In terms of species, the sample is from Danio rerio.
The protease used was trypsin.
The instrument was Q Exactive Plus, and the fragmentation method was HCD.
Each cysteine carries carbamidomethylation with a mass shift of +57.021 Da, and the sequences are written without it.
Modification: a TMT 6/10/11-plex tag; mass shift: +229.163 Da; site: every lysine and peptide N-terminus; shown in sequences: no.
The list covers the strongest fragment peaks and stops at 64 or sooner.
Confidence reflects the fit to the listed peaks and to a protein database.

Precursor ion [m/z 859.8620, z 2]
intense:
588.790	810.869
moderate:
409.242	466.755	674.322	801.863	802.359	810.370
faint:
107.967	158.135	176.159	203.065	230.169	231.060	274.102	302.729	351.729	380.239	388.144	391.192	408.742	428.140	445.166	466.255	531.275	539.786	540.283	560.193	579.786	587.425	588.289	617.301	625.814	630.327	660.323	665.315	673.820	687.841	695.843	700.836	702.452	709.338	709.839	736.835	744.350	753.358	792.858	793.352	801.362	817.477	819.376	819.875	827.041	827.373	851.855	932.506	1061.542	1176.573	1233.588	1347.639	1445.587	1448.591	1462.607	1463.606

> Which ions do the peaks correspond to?
b1 at 587.425; b2 at 702.452; b3 at 817.477; b4 at 932.506; b5 at 1061.542; b5++ at 531.275; b6 at 1176.573; b6++ at 588.790; b7 at 1233.588; b7++ at 617.301; b8 at 1347.639; b8++ at 674.322; b9++ at 709.839; y2-H3PO4 at 203.065; y3-H3PO4 at 274.102; y4-H3PO4 at 388.144; y5-H3PO4 at 445.166; y6-H3PO4 at 560.193; b6-H2O++ at 579.786; b8-H2O++ at 665.315; b9-H2O++ at 700.836; b10-H3PO4++ at 744.350; prec-H3PO4++ at 810.869; int. DD at 231.060; whole tag at 230.169

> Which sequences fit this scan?
KDDDEDGNAS[Phospho]D (confidence 99%)

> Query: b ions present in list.
b1, b2, b3, b4, b5, b6, b7, b8 and b9.